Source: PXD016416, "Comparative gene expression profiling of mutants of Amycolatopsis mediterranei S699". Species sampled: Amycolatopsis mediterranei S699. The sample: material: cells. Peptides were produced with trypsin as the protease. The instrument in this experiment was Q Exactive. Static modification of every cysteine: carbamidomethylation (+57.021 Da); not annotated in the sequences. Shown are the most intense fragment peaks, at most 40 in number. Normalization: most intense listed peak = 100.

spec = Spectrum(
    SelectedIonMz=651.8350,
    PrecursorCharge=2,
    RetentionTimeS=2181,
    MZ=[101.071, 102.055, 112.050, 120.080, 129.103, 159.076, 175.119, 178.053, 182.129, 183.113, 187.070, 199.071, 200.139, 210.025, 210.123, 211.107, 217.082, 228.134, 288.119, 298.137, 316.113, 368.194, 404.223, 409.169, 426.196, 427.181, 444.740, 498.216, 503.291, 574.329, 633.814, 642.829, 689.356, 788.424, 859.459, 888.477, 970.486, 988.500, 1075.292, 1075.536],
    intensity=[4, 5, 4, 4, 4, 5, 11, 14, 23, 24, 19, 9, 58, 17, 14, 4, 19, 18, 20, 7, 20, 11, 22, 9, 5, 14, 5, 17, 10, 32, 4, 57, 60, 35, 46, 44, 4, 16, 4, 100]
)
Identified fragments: [(101.071, "a1+"), (102.055, "E immonium"), (159.076, "DA-CO internal"), (175.119, "y1+"), (187.070, "DA internal"), (199.071, "SE-H2O internal"), (200.139, "a2+"), (210.123, "b2-H2O+"), (211.107, "b2-NH3+"), (217.082, "SE internal"), (228.134, "b2+"), (288.119, "SEA internal"), (298.137, "b3-NH3+"), (404.223, "y4+"), (426.196, "b4-H2O+"), (427.181, "b4-NH3+"), (498.216, "b5-NH3+"), (503.291, "y5+"), (574.329, "y6+"), (642.829, "precursor-H2O++"), (689.356, "y7+"), (788.424, "y8+"), (859.459, "y9+"), (970.486, "y10-H2O+"), (988.500, "y10+"), (1075.536, "y11+")]
Call: QVSEAVDAVGATR (99%)
Chemical formula: C53H91N17O21; Monoisotopic mass: 1301.6575 Da; Share of listed intensity explained: 77%; Bond coverage: 9 of 12; Observed mass: 1301.655 Da; Order not fixed by the main ion series: Q1-V2, G10-T12